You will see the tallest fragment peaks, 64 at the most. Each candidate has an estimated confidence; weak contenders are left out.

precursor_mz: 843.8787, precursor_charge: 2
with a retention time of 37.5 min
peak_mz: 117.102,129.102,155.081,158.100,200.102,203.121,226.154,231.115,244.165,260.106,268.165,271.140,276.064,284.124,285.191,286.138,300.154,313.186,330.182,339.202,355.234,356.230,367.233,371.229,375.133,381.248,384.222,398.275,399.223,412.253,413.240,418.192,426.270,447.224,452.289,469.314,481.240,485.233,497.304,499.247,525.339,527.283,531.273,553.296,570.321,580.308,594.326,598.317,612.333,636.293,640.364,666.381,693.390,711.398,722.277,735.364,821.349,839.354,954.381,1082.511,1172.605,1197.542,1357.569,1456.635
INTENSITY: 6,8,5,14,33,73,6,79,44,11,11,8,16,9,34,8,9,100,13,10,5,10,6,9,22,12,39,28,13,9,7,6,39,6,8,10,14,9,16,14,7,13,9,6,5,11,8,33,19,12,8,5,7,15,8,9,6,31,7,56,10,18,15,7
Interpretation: MVVC[+57.0215]DPSYVNYDPK [99%]
PTMs: carbamidomethylation on C4; Molecular formula: C74H111N17O24S2; Monoisotopic mass: 1685.7429 Da; Share of listed intensity explained: 33%; From protein: Rab GDP dissociation inhibitor (TGGT1_202380, A0A125YTR7); Position in protein: 289-302; Taxon: Toxoplasma gondii; Precursor neutral mass: 1685.743 Da; Stretches of unproven order: M1-V2, P6-Y8, N10-D12, P13-K14
Peak assignments: y1-H2O (129.10); a2 (203.12); y2-H2O (226.15); b2 (231.12); y2 (244.17); b3 (330.18); int. VC[+57.0215]D (375.13); int. PSYV (447.22); y5 (636.29); y6 (735.36); y9 (1082.51); y10 (1197.54); y11 (1357.57); y12 (1456.64)

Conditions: Organism of origin: Toxoplasma gondii GT1. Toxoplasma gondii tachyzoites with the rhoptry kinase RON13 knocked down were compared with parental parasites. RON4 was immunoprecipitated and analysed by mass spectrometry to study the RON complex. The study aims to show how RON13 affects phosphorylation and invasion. The peptides come from proteins digested with trypsin. Instrument used: Q Exactive Plus.